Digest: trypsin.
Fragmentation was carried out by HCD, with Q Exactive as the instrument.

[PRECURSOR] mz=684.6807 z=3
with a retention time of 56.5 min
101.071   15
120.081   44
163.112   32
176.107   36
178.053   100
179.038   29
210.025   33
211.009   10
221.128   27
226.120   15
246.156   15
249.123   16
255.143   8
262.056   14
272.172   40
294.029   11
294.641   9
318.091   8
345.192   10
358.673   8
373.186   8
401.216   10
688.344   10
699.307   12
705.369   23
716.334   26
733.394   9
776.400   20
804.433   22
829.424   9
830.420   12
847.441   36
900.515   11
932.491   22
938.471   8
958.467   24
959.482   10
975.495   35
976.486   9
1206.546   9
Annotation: 101.071 is imm(Q), 120.081 is imm(F), 221.128 is a2, 226.120 is internal PGA, 249.123 is b2, 255.143 is y2-17, 272.172 is y2, 373.186 is internal PGAF, 401.216 is y3, 688.344 is y5-17, 705.369 is y5, 776.400 is y6, 829.424 is y7-18, 830.420 is y7-17, 847.441 is y7, 958.467 is y8-17, 975.495 is y8
Match: FTPGAFTNQIQAAFR(+0.98)EPR
Estimated confidence: low, 40%